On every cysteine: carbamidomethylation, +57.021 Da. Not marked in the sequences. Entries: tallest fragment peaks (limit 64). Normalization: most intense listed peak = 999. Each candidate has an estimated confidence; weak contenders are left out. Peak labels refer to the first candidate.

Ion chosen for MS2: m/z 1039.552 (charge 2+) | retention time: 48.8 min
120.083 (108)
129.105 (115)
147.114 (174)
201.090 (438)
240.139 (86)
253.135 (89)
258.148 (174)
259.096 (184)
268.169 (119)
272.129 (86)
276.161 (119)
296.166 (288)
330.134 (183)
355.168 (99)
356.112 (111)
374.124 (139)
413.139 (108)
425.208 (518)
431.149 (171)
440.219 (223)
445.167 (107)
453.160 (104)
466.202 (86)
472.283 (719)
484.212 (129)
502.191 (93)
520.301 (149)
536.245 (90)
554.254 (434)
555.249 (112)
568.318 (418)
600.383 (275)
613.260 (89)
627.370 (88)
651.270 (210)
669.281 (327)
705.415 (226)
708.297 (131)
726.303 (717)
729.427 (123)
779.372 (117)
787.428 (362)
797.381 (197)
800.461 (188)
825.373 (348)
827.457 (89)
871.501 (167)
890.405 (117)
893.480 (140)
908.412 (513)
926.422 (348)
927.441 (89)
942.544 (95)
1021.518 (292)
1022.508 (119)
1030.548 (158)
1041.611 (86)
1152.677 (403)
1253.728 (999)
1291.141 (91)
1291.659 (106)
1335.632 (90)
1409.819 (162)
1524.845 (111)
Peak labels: 129.105: y1-H2O, 147.114: y1, 201.090: internal AE, 240.139: internal PAA, 258.148: y2-H2O, 259.096: internal EE, 268.169: a3, 272.129: internal DGV, 276.161: y2, 296.166: b3, 330.134: internal AEE, 356.112: internal EED-H2O, 374.124: internal EED, 425.208: b4, 431.149: internal EEDG, 440.219: internal PAAAE, 472.283: y4, 520.301: y10++, 536.245: b5-H2O, 554.254: b5, 568.318: internal PAAAEK, 600.383: y5, 627.370: y12++, 651.270: b6-H2O, 669.281: b6, 705.415: y14++, 708.297: b7-H2O, 726.303: b7, 729.427: y6, 797.381: a8, 800.461: y7, 825.373: b8, 827.457: y16++, 871.501: y8, 908.412: b9-H2O, 926.422: b9, 942.544: y9, 1030.548: parent-H2O++, 1152.677: y11, 1253.728: y12, 1409.819: y14, 1524.845: y15
Potential peptides: {"[-17.0265]-QLAEEDGVTLPAAAEKPVEK": 0.99}
Molecular formula: C91H148N22O33
Intensity explained: 80%
Backbone bonds with an ion: 16 of 19
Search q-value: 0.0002
From protein: Uncharacterized protein (CNY62_08835, A0A1D2KYD2)
Location: 436-455
Taxon: Brochothrix thermosphacta
Precursor neutral mass: 2077.089 Da

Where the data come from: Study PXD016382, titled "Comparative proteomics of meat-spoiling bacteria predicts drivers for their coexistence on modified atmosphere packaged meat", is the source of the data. Recorded for this sample: material: bacterial cells; medium: meat simulation medium; time: exponential growth phase. The protease used was trypsin. The fragmentation method was HCD, and the measurements were made on Q Exactive HF-X.